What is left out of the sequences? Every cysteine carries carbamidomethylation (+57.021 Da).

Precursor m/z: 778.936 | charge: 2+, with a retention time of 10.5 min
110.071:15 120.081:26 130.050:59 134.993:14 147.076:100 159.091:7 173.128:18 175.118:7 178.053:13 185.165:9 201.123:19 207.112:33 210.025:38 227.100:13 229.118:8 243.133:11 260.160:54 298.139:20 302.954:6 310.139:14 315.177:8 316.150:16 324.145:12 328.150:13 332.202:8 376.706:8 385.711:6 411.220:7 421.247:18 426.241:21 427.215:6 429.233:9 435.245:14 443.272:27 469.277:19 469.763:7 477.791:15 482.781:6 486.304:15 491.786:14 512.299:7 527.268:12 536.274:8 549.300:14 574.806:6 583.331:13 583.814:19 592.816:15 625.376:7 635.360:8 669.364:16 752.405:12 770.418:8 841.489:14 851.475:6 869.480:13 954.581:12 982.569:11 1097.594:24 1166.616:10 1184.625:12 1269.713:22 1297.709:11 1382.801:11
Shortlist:
1) RSAKPETVIDSLLQ (prob. 0.99)
Modified residues: none
Monoisotopic mass: 1555.8570 Da
Intensity explained: 66%
Cleavages seen: 10 of 13
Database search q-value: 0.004
Source protein: Kinesin-like protein KIF3A (Kif3a, P28741)
Location: 688-701
Precursor neutral mass: 1555.857 Da
Order not fixed by the main ion series: R1-A3, P5-E6
Ion assignments:
130.050  y1-NH3
147.076  y1
173.128  int. TV-CO
201.123  int. TV
227.100  int. PE
229.118  int. ID
243.133  y2-NH3
260.160  y2
298.139  int. IDS-H2O
310.139  int. PET-H2O
315.177  b3
316.150  int. IDS
328.150  int. PET
376.706  b7-H2O++
385.711  b7++
426.241  b4-NH3
427.215  int. PETV
429.233  int. TVID
435.245  b8++
443.272  b4
482.781  b9-H2O++
491.786  b9++
549.300  b10++
583.814  b11-H2O++
592.816  b11++
669.364  b6
752.405  b7-H2O
770.418  b7
841.489  a8
851.475  b8-H2O
869.480  b8
982.569  b9
1097.594  b10
1166.616  b11-H2O
1184.625  b11
1269.713  a12
1297.709  b12

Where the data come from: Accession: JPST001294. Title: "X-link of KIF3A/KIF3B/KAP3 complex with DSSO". Biological source: Mus musculus. Experimental condition: material: purified KIF3A/KIF3B/KAP3 protein complex; treatment: cross-linked with DSSO. The digesting enzyme was trypsin. Tandem mass spectra were obtained on Q Exactive by means of HCD fragmentation.